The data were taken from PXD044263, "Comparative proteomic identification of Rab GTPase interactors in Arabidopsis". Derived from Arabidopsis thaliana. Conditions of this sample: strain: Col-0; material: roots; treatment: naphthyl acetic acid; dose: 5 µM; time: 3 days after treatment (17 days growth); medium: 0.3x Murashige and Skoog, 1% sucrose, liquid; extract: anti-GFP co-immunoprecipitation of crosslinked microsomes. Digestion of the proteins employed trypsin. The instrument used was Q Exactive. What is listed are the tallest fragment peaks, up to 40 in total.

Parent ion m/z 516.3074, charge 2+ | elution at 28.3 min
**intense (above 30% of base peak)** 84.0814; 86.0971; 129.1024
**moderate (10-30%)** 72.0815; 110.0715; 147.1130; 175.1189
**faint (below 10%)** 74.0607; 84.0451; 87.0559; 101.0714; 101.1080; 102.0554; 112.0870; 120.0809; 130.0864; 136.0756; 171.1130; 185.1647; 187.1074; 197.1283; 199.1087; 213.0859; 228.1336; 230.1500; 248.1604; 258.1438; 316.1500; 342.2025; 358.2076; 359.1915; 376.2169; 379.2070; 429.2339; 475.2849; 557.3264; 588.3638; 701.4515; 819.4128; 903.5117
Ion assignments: imm. V 72.08, imm. T 74.06, imm. Q-NH3 84.05, imm. K-NH3 84.08, imm. L/I 86.10, imm. Q 101.07, a1 101.11, y1-H2O 129.10, y1-NH3 130.09, y1 147.11, b2-NH3 199.11, y2-H2O 230.15, y2 248.16, internal SDL 316.15, internal DLL 342.20, y3-H2O 358.21, y3-NH3 359.19, y3 376.22, internal SDLL 429.23, y4 475.28, b5 557.33, y5 588.36, y6 701.45, y8 903.51
First choice: KSDLLVQTK, 0.99
Modifications: none
Formula: C45H82N12O15
Calculated mass: 1030.6023 Da
Mass error: -1.9 ppm
Share of listed intensity explained: 83%
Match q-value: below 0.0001
Precursor neutral mass: 1030.600 Da